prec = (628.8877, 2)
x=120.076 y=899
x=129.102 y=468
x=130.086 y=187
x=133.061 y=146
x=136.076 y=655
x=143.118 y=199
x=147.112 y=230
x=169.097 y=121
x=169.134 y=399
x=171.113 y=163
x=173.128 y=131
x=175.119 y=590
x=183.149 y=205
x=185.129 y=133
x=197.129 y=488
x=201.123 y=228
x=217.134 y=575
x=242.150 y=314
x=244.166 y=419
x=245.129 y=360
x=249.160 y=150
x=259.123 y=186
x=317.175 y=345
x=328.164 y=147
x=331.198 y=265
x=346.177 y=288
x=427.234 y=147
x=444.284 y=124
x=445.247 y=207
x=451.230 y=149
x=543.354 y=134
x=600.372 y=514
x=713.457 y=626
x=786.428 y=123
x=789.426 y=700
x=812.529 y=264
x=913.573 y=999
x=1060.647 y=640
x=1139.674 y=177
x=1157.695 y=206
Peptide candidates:
1. VPFTVIGVLSPK, 0.99
Calculated mass: 1255.7540 Da; Share of listed intensity explained: 65%; Backbone bonds with an ion: 11 of 11; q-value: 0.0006; Source protein: Multidrug ABC transporter substrate-binding protein (MELA_02879, A0A564ZN03); Precursor neutral mass: 1255.761 Da; Order not shown by the fragments: none
Fragment assignments:
913.57: y9+
1060.65: y10+
713.46: y7+
217.13: internal PF-CO
600.37: y6+
197.13: b2+
129.10: y1-H2O+
244.17: y2+
169.13: a2+
245.13: internal PF
346.18: internal PFT
331.20: y3+
812.53: y8+
147.11: y1+
201.12: internal TV
445.25: b4+
1157.70: y11+
143.12: internal IG-CO
130.09: y1-NH3+
1139.67: y11-H2O+
171.11: internal IG
427.23: b4-H2O+
328.16: internal PFT-H2O
543.35: y5+
173.13: internal TV-CO
444.28: y4+

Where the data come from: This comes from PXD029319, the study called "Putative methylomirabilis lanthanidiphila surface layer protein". The biological source of the sample is Candidatus Methylomirabilis lanthanidiphila. Recorded for this sample: material: enriched S-layer patches from bioreactor enrichment culture; medium: nitrite mineral medium with methane; extract: S-layer enrichment (SDS boiling, ultracentrifugation). The proteins underwent trypsin digestion. Mass spectrometer: Q Exactive.